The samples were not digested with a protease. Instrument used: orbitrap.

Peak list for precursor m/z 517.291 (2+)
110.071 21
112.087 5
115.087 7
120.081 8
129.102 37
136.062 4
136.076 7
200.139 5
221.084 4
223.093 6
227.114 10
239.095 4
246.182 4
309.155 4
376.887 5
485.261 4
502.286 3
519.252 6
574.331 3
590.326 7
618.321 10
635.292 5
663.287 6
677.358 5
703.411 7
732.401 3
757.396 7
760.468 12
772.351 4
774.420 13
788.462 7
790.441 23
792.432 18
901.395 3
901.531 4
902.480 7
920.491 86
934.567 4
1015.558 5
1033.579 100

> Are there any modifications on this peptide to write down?
No, none to report.

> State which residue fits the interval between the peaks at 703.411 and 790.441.
Observed 87.030, residue mass 87.032, matched to serine (S).

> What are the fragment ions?
mz,ion
703.411,y6
790.441,y7
519.252,b5
618.321,b6
774.420,b7
902.480,b8
227.114,b2-NH3
757.396,b7-NH3
590.326,a6
1033.579,precursor
112.087,imm. R-NH3

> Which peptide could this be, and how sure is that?
SRSSTVRQI (confidence 99%)

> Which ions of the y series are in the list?
y6 and y7.